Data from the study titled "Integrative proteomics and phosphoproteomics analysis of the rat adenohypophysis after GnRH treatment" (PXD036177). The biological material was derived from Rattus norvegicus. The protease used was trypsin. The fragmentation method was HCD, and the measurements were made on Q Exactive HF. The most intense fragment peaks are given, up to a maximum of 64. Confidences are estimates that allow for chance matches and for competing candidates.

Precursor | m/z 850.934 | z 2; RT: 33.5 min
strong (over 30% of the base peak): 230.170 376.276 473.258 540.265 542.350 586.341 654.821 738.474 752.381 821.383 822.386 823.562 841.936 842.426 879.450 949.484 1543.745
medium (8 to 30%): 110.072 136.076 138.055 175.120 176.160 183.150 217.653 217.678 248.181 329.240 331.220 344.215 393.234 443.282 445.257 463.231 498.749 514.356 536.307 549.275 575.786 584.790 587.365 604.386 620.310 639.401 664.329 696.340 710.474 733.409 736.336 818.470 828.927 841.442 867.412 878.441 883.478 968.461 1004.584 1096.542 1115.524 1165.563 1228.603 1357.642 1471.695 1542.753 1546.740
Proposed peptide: [+229.1629]-NELFTDSEC[+57.0215]K[+229.1629] - 99%
Monoisotopic mass: 1699.8493 Da
Share of listed intensity explained: 35%
Backbone bonds with an ion: 8 of 9
Source protein: Malonyl-CoA decarboxylase, mitochondrial (Mlycd, Q920F5)
Species: Rattus norvegicus
Order not fixed by the main ion series: S7-E8
Peak assignments:
230.170	cleaved tag
752.381	y4
842.426	prec-NH3++
376.276	y1
949.484	b6
841.936	prec-H2O++
473.258	b2
586.341	b3
1115.524	y7
968.461	y6
536.307	y2
733.409	b4
344.215	b1
1228.603	y8
445.257	a2
867.412	y5
1357.642	y9
1165.563	b8